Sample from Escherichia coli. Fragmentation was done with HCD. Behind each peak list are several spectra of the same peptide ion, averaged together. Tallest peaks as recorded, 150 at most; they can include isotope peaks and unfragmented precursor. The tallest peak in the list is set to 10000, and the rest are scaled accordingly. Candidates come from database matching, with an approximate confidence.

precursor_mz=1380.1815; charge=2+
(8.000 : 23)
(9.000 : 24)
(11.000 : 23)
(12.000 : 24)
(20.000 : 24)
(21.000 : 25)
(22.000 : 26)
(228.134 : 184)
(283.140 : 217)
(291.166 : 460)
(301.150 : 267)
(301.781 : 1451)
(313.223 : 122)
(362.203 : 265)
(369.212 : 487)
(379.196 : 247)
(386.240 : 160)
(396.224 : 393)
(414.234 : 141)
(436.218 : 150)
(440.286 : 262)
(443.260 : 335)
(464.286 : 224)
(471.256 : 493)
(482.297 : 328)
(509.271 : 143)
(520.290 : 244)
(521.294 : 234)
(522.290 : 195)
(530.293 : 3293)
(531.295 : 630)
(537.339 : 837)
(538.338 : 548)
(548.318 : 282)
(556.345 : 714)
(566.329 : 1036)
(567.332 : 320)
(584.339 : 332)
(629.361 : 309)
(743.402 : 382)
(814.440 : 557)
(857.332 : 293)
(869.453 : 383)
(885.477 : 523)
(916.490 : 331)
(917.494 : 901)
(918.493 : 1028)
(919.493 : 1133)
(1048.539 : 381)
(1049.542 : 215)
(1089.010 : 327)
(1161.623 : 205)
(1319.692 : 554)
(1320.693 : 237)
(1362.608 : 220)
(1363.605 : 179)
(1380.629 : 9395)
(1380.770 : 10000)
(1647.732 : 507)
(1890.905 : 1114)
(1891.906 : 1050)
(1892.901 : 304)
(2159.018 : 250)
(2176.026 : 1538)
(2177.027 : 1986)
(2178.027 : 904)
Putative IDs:
#1 GSVGIGIPGMPETEDGTLYAANVPAASGK	almost certain, 99%
PTMs: none
Bonds covered: 15 of 28
Protein match: N-acetyl-D-glucosamine kinase (nagK, P75959)
Location: 58-86
Peak labels:
291.17,y_3
362.20,y_4
530.29,y_6
629.36,y_7
743.40,y_8
814.44,y_9
885.48,y_10
1048.54,y_11
1161.62,y_12
1319.69,y_14
1890.91,y_19
2176.03,y_22
301.15,b_4
414.23,b_5
471.26,b_6
584.34,b_7
869.45,b_10
283.14,b_4-H2O
396.22,b_5-H2O
566.33,b_7-H2O
386.24,a_5
443.26,a_6
556.35,a_7
228.13,int(GIG)
531.30,y_6 M+1
567.33,b_7-H2O M+1
1049.54,y_11 M+1
1320.69,y_14 M+1
1891.91,y_19 M+1
1892.90,y_19 M+2
2177.03,y_22 M+1
2178.03,y_22 M+2